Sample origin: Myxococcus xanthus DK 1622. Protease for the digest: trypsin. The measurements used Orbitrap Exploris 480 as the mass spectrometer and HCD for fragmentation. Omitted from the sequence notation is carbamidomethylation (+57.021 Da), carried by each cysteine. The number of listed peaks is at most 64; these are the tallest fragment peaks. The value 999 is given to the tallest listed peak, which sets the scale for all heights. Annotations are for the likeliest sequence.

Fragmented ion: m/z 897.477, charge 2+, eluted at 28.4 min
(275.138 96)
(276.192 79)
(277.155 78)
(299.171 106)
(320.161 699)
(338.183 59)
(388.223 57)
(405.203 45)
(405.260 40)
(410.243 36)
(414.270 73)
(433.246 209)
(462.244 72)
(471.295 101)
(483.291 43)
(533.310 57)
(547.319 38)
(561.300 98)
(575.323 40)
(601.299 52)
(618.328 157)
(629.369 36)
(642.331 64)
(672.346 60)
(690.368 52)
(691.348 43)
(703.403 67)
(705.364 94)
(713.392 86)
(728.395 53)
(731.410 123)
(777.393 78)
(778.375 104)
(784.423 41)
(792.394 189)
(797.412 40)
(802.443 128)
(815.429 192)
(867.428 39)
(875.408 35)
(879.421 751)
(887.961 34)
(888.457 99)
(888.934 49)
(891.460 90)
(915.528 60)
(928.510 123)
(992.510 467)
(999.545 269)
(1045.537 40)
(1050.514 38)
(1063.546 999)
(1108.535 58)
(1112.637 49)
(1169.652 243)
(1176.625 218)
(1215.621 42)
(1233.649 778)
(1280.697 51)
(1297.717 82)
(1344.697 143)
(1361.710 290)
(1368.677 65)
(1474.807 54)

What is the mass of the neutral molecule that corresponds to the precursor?
1792.939 Da, calculated as (m/z − 1.00728) × 2.

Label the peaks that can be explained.
internal YL	277.155
internal LQG	299.171
b3	320.161
y4	414.270
b4	433.246
y5	471.295
a5	533.310
b5	561.300
b6-NH3	601.299
b6	618.328
y14-H2O++	672.346
y7	705.364
b7-H2O	713.392
y8-CH4SO	728.395
b7	731.410
y8	792.394
b8	802.443
y9-CH4SO	815.429
y9	879.421
b9	915.528
y10-CH4SO	928.510
y10	992.510
y11-CH4SO	999.545
y11-H2O	1045.537
y11	1063.546
y12-CH4SO	1112.637
y13-CH4SO	1169.652
b12	1176.625
y13	1233.649
y14-CH4SO	1297.717
y14-NH3	1344.697
y14	1361.710
y15	1474.807

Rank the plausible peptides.
GVYLQGIAISSSM[Oxidation]GPGIK
Confidence: 99%
Other candidates: nothing close

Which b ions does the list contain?
b3, b4, b5, b6, b7, b8, b9 and b12.